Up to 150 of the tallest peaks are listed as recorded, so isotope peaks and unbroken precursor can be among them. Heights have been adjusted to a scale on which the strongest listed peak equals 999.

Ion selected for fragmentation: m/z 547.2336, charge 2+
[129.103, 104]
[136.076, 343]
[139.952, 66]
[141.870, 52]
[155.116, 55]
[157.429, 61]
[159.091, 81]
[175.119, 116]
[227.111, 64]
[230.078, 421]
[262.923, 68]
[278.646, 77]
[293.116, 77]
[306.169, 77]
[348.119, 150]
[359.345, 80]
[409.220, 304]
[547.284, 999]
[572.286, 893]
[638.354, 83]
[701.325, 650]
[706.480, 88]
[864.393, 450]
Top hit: DNYEYYAR
ID confidence: 99%
Modified residues: none
Formula: C49H64N12O17
Monoisotopic mass: 1092.4512 Da
Error: +1.3 ppm
Bond coverage: 5 of 7
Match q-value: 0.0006
Annotation: 572.286 y4, 701.325 y5, 864.393 y6, 230.078 b2, 136.076 immonium Y, 409.220 y3, 175.119 y1, 293.116 int(YE)

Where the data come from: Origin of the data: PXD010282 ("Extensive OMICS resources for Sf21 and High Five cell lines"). Species in the dataset: Spodoptera frugiperda and Trichoplusia ni. Sample details: strain: High Five; material: cells; extract: tryptic peptides, high pH reversed-phase prefractionated; method: MaxQuant Andromeda peak list, HCD FTMS. Proteolysis was carried out with trypsin. Peaks come from MaxQuant's processed lists, in which most multiply charged fragments are given as 1+.